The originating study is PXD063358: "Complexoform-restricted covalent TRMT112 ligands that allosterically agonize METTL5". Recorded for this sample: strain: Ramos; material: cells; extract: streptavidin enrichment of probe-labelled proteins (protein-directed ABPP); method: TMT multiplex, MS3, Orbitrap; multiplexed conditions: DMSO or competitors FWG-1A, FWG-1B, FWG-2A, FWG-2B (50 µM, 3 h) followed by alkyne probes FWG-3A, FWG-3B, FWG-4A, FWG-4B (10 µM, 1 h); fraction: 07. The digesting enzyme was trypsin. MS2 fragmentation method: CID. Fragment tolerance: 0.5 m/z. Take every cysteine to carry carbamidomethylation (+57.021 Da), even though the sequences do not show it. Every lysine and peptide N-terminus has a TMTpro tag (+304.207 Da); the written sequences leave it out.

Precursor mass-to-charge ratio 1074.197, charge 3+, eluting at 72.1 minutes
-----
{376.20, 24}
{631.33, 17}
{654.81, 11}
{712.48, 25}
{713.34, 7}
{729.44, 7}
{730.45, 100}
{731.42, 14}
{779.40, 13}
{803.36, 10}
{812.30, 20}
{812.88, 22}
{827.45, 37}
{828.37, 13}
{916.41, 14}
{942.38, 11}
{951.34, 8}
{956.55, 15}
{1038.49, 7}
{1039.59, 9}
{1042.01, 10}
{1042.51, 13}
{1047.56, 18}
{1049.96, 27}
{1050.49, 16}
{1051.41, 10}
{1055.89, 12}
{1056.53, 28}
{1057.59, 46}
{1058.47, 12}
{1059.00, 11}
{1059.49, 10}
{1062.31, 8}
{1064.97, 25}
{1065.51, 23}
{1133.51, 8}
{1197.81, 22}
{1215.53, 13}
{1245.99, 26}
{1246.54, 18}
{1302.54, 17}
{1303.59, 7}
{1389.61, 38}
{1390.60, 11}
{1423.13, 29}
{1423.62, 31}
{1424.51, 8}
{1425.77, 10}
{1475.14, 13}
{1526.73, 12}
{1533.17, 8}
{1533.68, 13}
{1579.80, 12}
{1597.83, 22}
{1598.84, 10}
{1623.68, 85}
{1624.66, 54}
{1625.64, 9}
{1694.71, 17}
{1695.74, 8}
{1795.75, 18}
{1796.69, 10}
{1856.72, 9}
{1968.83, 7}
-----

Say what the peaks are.
b1 at 376.20; b4 at 631.33; b5-H2O at 712.48; b5-H2O iso1 at 713.34; b5 at 730.45; b5 iso1 at 731.42; y13-H2O++ at 803.36; y13++ at 812.30; b6 or y6 at 827.45; b16++ at 916.41; y7 at 942.38; b7 at 956.55; b8-H2O at 1039.59; b8 at 1057.59; b8 iso1 at 1058.47; y20++ at 1133.51; y21++ or b21++ at 1197.81; y9 at 1215.53; y22++ at 1245.99; y10 at 1302.54; y10 iso1 at 1303.59; y11 at 1389.61; y11 iso1 at 1390.60; y26++ at 1423.62; b12 at 1425.77; b25++ at 1475.14; b13 or y12 at 1526.73; b14-H2O at 1579.80; b14 at 1597.83; b14 iso1 at 1598.84; y13 at 1623.68; y13 iso1 at 1624.66; y14 at 1694.71; y14 iso1 at 1695.74; y15 at 1795.75; y15 iso1 at 1796.69

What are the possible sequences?
* APASVPETPTAVTAPHSSSWDTYYQPR - 0.99

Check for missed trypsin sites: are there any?
Count: 0.

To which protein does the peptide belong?
Phosphatidylserine lipase ABHD16A (ABHD16A, O95870), residues 25 to 51.